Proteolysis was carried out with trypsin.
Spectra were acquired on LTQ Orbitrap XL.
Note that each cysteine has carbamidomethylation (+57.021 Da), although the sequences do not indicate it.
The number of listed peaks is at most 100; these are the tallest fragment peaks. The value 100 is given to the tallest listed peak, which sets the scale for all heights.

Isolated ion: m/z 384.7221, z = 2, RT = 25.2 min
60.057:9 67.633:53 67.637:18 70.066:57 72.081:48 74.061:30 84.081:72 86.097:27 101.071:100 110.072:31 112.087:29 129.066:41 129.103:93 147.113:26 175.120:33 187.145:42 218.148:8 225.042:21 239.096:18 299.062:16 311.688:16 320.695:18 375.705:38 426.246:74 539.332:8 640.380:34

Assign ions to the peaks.
ion	m/z
y1+	147.113
y2+	218.148
y4+	426.246
y5+	539.332
y6+	640.380
y6++	320.695
b2+	129.066
y1-H2O+	129.103
y6-H2O++	311.688
a2+	101.071
T immonium	74.061
K-NH3 immonium	84.081
L/I immonium	86.097
H immonium	110.072

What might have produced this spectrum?
GATIAHAK
Certainty: 99%

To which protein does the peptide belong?
AMP nucleosidase (PP_3662, Q88GQ6), residues 198 to 205.

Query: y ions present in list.
y1, y2, y4, y5 and y6.

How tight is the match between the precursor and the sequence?
The m/z calculates to 384.7218, so the error is +0.9 ppm.

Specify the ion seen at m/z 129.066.
The signal at m/z 129.066 is annotated b2+: the first 2 residues (GA), charge 1+.